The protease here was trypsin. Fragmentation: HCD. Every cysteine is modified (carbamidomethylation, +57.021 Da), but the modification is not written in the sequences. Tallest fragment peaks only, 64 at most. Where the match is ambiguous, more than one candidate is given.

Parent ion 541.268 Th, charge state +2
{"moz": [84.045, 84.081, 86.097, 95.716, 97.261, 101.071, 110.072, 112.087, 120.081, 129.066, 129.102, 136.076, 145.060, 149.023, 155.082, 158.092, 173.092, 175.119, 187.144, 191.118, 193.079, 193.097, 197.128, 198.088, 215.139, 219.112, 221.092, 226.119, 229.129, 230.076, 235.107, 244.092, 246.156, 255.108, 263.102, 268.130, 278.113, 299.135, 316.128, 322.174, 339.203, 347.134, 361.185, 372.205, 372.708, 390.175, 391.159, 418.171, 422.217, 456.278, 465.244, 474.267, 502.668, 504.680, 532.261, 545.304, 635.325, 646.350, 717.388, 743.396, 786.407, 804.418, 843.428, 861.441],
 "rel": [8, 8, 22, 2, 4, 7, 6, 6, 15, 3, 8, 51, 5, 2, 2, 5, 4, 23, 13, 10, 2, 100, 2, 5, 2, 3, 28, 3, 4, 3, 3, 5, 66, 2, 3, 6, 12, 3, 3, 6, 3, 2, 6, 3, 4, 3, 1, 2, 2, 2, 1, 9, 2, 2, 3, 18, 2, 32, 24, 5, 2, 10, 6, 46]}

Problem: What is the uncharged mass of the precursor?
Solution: Evaluating 2 × (m/z − 1.00728) gives 1080.521 Da.

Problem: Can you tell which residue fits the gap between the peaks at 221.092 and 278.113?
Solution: The step is 57.021; glycine (G) has residue mass 57.021 and matches it.

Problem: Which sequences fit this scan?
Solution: GYGSATALDAR (0.99)

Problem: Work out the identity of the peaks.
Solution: 175.12 = y1+; 246.16 = y2+; 361.19 = y3+; 474.27 = y4+; 545.30 = y5+; 646.35 = y6+; 717.39 = y7+; 804.42 = y8+; 861.44 = y9+; 221.09 = b2+; 278.11 = b3+; 158.09 = y1-NH3+; 229.13 = y2-NH3+; 786.41 = y8-H2O+; 843.43 = y9-H2O+; 422.22 = y9-H2O++; 347.13 = b4-H2O+; 418.17 = b5-H2O+; 193.10 = a2+; 532.26 = prec-H2O++; 145.06 = internal GS; 155.08 = internal AT-H2O; 173.09 = internal AT; 86.10 = L/I immonium; 112.09 = R-NH3 immonium; 136.08 = Y immonium

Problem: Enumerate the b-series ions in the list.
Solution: b2 and b3.

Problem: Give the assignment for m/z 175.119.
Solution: m/z: 175.119 | Ion: y1+ | Description: the last residue (R), charge 1+

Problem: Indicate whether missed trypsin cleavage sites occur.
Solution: There are none.